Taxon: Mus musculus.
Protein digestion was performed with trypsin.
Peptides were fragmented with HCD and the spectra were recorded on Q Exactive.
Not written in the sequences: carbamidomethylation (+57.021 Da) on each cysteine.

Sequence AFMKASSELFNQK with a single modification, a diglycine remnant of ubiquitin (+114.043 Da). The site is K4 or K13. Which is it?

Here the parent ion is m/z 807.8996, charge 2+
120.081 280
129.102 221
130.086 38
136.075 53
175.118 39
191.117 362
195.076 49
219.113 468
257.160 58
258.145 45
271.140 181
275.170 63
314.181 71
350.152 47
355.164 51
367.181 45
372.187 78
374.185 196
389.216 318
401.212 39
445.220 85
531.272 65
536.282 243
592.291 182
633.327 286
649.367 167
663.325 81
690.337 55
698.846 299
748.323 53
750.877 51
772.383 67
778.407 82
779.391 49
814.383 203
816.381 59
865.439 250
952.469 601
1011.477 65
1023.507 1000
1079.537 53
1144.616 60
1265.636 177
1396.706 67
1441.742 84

K4 is the modified position, so the peptide reads AFMK(gg)ASSELFNQK. The observation of y_7 at 865.439, y_8 at 952.469 and y_9 at 1023.507 is consistent with K4 and inconsistent with K13.

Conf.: 0.99
Assigned peaks:
| m/z | ion |
|---|---|
| 1023.507 | y_9 |
| 952.469 | y_8 |
| 219.113 | b_2 |
| 191.117 | a_2 |
| 389.216 | y_3 |
| 698.846 | y_11^2 |
| 633.327 | y_10^2 |
| 120.081 | immonium F |
| 865.439 | y_7 |
| 536.282 | y_4 |
| 129.102 | y_1-H2O |
| 374.185 | MK(gg) internal |
| 592.291 | b_4 |
| 1265.636 | y_10 |
| 649.367 | y_5 |
| 445.220 | MK(gg)A internal |
| 778.407 | y_6 |
| 663.325 | b_5 |
| 372.187 | y_3-NH3 |
| 314.181 | K(gg)A internal |
| 772.383 | y_12^2 |
| 275.170 | y_2 |
| 257.160 | y_2-H2O |
| 690.337 | y_11-NH3^2 |
| 350.152 | b_3 |
| 258.145 | y_2-NH3 |
| 401.212 | K(gg)AS internal |
| 130.086 | y_1-NH3 |